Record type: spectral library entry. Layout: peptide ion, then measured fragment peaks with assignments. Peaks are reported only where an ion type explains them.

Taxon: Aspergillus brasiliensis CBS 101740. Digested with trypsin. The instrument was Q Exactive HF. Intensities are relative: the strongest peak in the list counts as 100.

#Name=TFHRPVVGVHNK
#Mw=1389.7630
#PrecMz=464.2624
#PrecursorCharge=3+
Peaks
110.07   74 <immonium H>
120.08   25 <immonium F>
129.10   51 <y1-H2O+>
130.09   9 <y1-NH3+>
147.11   15 <y1+>
221.13   100 <a2+>
249.12   8 <b2+>
261.16   17 <y2+>
381.56   10 <y10+++>
398.21   10 <y3+>
430.58   6 <y11+++>
542.28   8 <b4+>
554.30   18 <y5+>
563.32   10 <y10-NH3++>
571.83   42 <y10++>
645.36   10 <y11++>
993.55   7 <b9+>
994.56   7 <b9+ isotope>
//
Assignment confidence: 99%